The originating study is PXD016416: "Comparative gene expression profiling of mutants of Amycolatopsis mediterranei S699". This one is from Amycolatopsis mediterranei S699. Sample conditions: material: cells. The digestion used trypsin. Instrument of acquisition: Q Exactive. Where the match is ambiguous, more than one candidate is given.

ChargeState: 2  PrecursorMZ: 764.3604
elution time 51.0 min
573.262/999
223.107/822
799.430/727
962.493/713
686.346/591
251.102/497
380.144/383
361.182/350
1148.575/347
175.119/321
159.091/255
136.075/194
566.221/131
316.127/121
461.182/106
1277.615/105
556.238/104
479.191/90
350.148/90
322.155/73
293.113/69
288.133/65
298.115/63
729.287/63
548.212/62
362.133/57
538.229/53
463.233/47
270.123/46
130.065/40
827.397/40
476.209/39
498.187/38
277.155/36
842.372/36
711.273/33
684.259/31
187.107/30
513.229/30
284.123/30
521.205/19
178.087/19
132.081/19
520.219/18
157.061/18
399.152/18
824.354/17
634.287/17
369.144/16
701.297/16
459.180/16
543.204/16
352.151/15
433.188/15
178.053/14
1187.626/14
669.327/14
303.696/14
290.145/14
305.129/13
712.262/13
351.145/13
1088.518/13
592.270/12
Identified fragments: y1 +R (175.119) | y2 +D (290.145) | y3 +A (361.182) | y4 +D (476.209) | y5 +P (573.262) | y6 +L (686.346) | y7 +L (799.430) | y8 +Y (962.493) | y9 +W (1148.575) | y10 +E (1277.615) | b2 +SY (251.102) | b3 +E (380.144) | b4 +W (566.221) | b5 +Y (729.287) | b6 +L (842.372) | y4-NH3 (459.180) | y5-NH3 (556.238) | b3-H2O (362.133) | b4-H2O (548.212) | b5-H2O (711.273) | b6-H2O (824.354) | a2 (223.107) | a3 (352.151) | a4 (538.229) | a5 (701.297) | internal YL (277.155) | internal PDA (284.123) | internal EW-CO (288.133) | internal YE (293.113) | internal EW (316.127) | internal WY-CO (322.155) | internal WY (350.148) | internal PDAD (399.152) | internal YEW-H2O (461.182) | internal WYL (463.233) | internal YEW (479.191) | imm(Y) (136.075) | imm(W) (159.091)
Putative peptide: SYEWYLLPDADR
Conf.: confident, 99%
Formula: C71H98N16O22
Calculated mass: 1526.7042 Da
Precursor error: +1.4 ppm
Share of listed intensity explained: 93%
Cleavages seen: 10 of 11
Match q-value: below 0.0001
Protein: Coproheme decarboxylase (chdC, A0A9R0NV20)
Residues: 137-148
Protein's organism: Amycolatopsis mediterranei